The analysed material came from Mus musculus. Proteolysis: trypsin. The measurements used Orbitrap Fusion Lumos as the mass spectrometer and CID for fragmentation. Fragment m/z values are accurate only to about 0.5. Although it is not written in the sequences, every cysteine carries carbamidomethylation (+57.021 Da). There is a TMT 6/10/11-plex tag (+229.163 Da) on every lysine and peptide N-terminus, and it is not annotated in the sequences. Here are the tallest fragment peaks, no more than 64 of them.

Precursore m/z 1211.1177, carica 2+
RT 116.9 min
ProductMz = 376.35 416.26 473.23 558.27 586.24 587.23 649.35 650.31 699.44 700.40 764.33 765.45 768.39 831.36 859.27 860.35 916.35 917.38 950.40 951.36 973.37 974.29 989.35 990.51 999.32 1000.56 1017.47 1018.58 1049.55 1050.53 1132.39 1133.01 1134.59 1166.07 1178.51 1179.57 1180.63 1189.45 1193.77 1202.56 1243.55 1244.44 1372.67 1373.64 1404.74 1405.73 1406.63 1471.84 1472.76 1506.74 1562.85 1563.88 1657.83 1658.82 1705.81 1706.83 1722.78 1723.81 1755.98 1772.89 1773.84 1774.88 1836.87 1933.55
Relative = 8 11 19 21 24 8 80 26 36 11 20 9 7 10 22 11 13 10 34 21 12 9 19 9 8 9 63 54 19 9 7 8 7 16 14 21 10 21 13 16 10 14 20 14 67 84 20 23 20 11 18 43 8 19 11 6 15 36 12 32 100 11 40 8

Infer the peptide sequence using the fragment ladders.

Precursor record: m/z 1211.1177 | charge 2+ | neutral mass 2420.221 Da.

Here is the y series, read from the C-terminus and starting from water plus a proton (19.018):
y1 376.35: +357.33 = K(+229.16)
y3 649.35: +273.00 = a gap that could be C(+57.02) + L/I, or S + W
y4 764.33: +114.98 = D
y5 950.40: +186.07 = W
y6 1049.55: +99.15 = V
y7 1178.51: +128.96 = E
y9 1404.74: +226.23 = a gap that could be E + P, or L/I + L/I
y11 1562.85: +158.11 = a gap that could be A + S, or G + T
y12 1722.78: +159.93 = C(+57.02)
Between the last y ion and the whole peptide (MH+): 698.45 = an open gap

Starting from a proton (1.007), the b series reads from the N-terminus:
b? 416.26: +415.25 = a gap that could be W, or A + D, or E + G, or S + V, after taking off the terminal +229.16
b? 473.23: +56.97 = G
b? 586.24: +113.01 = L/I
b? 699.44: +113.20 = L/I
b? 859.27: +159.83 = C(+57.02)
b? 916.35: +57.08 = G
b? 1017.47: +101.12 = T
b? 1243.55: +226.08 = a gap that could be E + P, or L/I + L/I
b? 1372.67: +129.12 = E
b? 1471.84: +99.17 = V
b? 1657.83: +185.99 = W
b? 1772.89: +115.06 = D
From: last b ion; to: whole peptide (MH+ - H2O); difference: 630.33 = an open gap

What the steps support is <415.25>GLLCGT<226.08>EVWD<273.00>K; they leave the rest open. Each L may be isoleucine.

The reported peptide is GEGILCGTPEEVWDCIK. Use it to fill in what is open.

(tmt)-GE weighs 415.227, for the gap of 415.25.
PE weighs 226.095, for the gap of 226.08.
C(cam)I weighs 273.115, for the gap of 273.00.
Whole peptide: calculated 2420.212 Da, measured 2420.221.

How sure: very high, 99%
Peak assignments: 376.35 -> y1, 649.35 -> y3, 764.33 -> y4, 950.40 -> y5, 1049.55 -> y6, 1178.51 -> y7, 1404.74 -> y9, 1562.85 -> y11, 1722.78 -> y12, 416.26 -> b2, 473.23 -> b3, 586.24 -> b4, 699.44 -> b5, 859.27 -> b6, 916.35 -> b7, 1017.47 -> b8, 1243.55 -> b10, 1372.67 -> b11, 1471.84 -> b12, 1657.83 -> b13, 1772.89 -> b14, 1705.81 -> y12-17, 558.27 -> a4, 831.36 -> a6, 587.23 -> b4 M+1, 650.31 -> y3 M+1, 700.40 -> b5 M+1, 765.45 -> y4 M+1, 860.35 -> b6 M+1, 917.38 -> b7 M+1, 951.36 -> y5 M+1, 1050.53 -> y6 M+1, 1373.64 -> b11 M+1, 1472.76 -> b12 M+1, 1706.83 -> y12-17 M+1